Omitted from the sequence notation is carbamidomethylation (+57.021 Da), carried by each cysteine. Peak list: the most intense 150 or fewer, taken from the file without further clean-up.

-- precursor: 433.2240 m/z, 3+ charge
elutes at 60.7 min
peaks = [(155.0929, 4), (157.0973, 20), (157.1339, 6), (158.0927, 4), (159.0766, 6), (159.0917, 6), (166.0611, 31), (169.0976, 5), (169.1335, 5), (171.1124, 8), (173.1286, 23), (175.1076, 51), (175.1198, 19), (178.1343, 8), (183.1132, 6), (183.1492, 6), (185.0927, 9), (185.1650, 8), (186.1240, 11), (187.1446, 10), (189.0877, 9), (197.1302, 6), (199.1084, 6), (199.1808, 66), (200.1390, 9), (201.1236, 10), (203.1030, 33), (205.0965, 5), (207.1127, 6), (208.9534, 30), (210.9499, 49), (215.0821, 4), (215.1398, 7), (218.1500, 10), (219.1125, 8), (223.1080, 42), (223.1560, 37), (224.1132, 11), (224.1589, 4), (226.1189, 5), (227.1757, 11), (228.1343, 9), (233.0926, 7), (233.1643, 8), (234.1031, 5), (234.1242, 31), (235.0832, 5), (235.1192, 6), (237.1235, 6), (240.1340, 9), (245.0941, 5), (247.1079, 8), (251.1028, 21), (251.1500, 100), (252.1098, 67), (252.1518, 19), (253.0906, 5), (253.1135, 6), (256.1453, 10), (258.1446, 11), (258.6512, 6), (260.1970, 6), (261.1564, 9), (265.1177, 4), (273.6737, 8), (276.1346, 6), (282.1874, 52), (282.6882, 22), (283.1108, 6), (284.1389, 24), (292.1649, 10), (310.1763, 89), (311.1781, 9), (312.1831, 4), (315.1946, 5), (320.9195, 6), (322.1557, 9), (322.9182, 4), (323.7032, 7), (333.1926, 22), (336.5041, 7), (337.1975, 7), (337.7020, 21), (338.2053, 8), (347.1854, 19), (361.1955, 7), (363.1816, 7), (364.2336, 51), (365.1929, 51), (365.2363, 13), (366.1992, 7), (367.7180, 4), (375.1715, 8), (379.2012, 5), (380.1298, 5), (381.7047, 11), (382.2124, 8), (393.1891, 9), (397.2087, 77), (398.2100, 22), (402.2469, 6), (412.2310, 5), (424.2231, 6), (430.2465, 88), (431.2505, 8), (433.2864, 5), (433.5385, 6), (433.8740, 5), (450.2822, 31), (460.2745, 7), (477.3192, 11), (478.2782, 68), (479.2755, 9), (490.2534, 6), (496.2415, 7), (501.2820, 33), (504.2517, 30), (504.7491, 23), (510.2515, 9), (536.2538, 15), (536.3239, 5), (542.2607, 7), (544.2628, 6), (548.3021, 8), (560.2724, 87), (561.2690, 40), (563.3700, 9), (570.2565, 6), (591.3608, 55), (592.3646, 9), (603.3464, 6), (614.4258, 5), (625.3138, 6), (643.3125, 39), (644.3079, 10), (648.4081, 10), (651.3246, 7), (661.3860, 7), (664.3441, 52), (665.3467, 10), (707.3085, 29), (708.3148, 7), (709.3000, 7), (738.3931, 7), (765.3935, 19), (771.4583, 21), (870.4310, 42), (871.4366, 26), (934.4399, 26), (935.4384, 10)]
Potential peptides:
#1 LLHNIM(ox)YSYK 99%
Modifications: oxidation on M6
Molecular formula: C60H92N14O16S
Theoretical neutral mass: 1296.6536 Da
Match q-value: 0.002
Residues whose order the peaks leave open: Y9-K10
Assignments:
199.11 y3(2+)
199.18 a2
227.18 b2
292.16 y2-18
310.18 y2
311.18 y2+i
312.18 y2+2i
364.23 b3
365.19 int. LHN
365.24 b3+i
366.20 int. LHN+i
375.17 int. NIM(ox)
379.20 y3-18
397.21 y3
398.21 y3+i
450.28 a4
478.28 b4
504.25 y8-64(2+)
504.75 y8-64(2+)+i
536.25 y8(2+)
542.26 y4-18
560.27 y4
563.37 a5
591.36 b5
592.36 b5+i
643.31 y5-64
707.31 y5
708.31 y5+i
738.39 b6
870.43 y7-64
871.44 y7-64+i
934.44 y7
935.44 y7+i

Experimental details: The sample was digested using trypsin. Data were collected with HCD fragmentation on Q Exactive.